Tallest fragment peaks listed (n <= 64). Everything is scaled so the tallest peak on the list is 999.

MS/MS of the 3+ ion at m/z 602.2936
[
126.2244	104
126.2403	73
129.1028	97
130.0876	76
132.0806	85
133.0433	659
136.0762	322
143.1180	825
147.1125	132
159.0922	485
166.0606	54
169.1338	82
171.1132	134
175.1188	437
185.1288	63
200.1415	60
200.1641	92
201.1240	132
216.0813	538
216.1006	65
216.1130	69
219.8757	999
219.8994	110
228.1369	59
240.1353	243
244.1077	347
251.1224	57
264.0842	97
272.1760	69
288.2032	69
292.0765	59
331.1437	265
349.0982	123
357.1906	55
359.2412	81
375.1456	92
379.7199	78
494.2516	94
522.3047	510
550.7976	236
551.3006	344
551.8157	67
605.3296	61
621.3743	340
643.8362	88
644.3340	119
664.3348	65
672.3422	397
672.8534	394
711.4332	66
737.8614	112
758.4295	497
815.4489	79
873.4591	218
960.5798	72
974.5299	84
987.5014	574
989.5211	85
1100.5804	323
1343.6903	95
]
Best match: GLC[Carbamidomethyl]MGWLNDHVYAIR - confident, 99%
Modifications: carbamidomethylation on C3; Precursor error: +2.3 ppm; Cleavages seen: 13 of 14; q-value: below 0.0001; Species: Drosophila melanogaster; Residues whose order the peaks leave open: G1-L2
Ions assigned: 175.1188 y_1+ | 288.2032 y_2+ | 359.2412 y_3+ | 522.3047 y_4+ | 621.3743 y_5+ | 758.4295 y_6+ | 379.7199 y_6++ | 873.4591 y_7+ | 987.5014 y_8+ | 494.2516 y_8++ | 1100.5804 y_9+ | 550.7976 y_9++ | 643.8362 y_10++ | 1343.6903 y_11+ | 672.3422 y_11++ | 737.8614 y_12++ | 171.1132 b_2+ | 331.1437 b_3+ | 143.1180 a_2+ | 185.1288 AI internal | 216.1130 GW-CO internal | 244.1077 GW internal | 264.0842 C[Carbamidomethyl]M-CO internal | 292.0765 C[Carbamidomethyl]M internal | 349.0982 C[Carbamidomethyl]MG internal | 357.1906 GWL internal | 133.0433 imm(C(cam)) | 136.0762 imm(Y) | 159.0922 imm(W) | 644.3340 y_10++ 13C

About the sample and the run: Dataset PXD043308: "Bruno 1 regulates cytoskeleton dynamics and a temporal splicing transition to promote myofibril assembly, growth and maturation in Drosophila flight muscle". Species: Drosophila melanogaster. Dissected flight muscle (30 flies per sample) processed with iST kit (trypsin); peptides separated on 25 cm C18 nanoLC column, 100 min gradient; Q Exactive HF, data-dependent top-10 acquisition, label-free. Sample details: material: flight muscle. Protein digestion was performed with trypsin. Instrument: Q Exactive HF; fragmentation: HCD.